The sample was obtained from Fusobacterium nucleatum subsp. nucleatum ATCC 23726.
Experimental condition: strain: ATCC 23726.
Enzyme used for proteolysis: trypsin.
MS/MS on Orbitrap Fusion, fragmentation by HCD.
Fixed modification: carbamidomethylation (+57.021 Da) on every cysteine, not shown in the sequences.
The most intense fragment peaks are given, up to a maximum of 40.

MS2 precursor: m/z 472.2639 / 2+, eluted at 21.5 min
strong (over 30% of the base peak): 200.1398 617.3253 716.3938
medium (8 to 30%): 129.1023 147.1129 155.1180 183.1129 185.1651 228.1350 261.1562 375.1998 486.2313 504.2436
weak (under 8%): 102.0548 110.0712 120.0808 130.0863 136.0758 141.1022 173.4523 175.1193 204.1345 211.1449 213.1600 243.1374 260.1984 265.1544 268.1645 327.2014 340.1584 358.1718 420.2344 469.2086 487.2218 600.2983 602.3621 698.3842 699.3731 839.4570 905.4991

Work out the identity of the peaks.
y1 = 147.11, y2 = 204.13, y3 = 261.16, y4 = 375.20, y5 = 504.24, y6 = 617.33, y7 = 716.39, b2 = 228.14, b3 = 327.20, y1-H2O = 129.10, y1-NH3 = 130.09, y4-NH3 = 358.17, y5-H2O = 486.23, y6-NH3 = 600.30, y7-H2O = 698.38, y7-NH3 = 699.37, a2 = 200.14, int. IV-CO = 185.17, int. IV = 213.16, imm. E = 102.05

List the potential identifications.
{"NIVIENGGK": "near certain, 99%"}

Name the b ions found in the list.
b2 and b3.

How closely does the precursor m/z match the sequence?
Theory gives m/z 472.2640; the error is then -0.2 ppm.